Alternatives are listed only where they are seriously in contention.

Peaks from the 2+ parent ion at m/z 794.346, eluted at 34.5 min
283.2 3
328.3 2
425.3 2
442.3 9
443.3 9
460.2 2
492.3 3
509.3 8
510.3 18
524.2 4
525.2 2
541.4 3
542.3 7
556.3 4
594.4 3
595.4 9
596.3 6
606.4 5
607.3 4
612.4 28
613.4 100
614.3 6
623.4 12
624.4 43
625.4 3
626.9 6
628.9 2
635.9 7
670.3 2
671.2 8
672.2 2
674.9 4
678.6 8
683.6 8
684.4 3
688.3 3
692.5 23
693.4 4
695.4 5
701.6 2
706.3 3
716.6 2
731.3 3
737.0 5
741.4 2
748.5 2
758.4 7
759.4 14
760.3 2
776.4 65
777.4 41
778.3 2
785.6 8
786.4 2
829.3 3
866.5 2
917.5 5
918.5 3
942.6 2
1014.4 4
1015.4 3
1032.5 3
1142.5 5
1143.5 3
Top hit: HGMDDDGTGQKQIW, near certain, 99%
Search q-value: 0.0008 | Protein match: Gelsolin (GSN, P06396) | Taxon: Homo sapiens | Neutral mass: 1586.677 Da | Termini: one end was not made by the enzyme | Order taken from the database: H1-D5, G7-T8, G9-Q10, Q12-I13
Ion assignments:
b13²⁺: 692.5
y6: 759.4
b6: 671.2
y8: 917.5
b11: 1142.5
b10: 1014.4
y9: 1032.5
b11 M+1: 1143.5
b8: 829.3
y8 M+1: 918.5
b6 M+1: 672.2
y6-H2O: 741.4
y6 M+1: 760.3

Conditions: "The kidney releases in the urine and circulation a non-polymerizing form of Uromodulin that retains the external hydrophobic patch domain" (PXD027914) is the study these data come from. The specimen is from Homo sapiens. Experimental condition: method: Orbitrap Fusion Lumos, chymotrypsin digest, CID. enzyme=chymotrypsin. The method of fragmentation was CID. Expect fragment mass errors of up to 0.5 m/z.